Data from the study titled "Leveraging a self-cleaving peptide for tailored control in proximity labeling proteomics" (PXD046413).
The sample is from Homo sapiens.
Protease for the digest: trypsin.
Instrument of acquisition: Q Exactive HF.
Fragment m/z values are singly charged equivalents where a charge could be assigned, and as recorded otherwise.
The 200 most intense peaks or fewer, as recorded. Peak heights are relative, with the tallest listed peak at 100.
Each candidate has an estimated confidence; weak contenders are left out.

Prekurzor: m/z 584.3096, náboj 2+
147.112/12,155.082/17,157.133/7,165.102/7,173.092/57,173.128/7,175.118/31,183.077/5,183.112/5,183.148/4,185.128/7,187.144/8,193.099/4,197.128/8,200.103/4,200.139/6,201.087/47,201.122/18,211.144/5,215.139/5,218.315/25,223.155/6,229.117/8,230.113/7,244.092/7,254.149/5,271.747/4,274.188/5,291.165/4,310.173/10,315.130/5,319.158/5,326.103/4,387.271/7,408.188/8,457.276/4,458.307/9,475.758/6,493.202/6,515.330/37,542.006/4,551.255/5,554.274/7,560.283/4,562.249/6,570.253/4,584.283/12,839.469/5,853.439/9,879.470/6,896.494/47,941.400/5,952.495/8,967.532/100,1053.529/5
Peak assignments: y1 +R at 175.118; y2 +V at 274.188; y3 +L at 387.271; y4 +A at 458.307; y5 +G at 515.330; y8 +D[Dehydrated]NL at 839.469; y9 +G at 896.494; y10 +A at 967.532; b2 +AE at 201.087; y9-NH3 at 879.470; y10-NH3^2 at 475.758; b2-H2O at 183.077; a2 at 173.092; int. AL-CO at 157.133; int. AL at 185.128
Sequence: AEAGD[Dehydrated]NLGALVR
P(correct): 85%
Close rivals: something else (confidence 15%)
Modifications: dehydration on D5
Share of listed intensity explained: 56%
Cleavages seen: 8 of 11
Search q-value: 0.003
Source protein: Elongation factor Tu, mitochondrial (TUFM, P49411)
Protein's organism: Homo sapiens
Observed mass: 1166.605 Da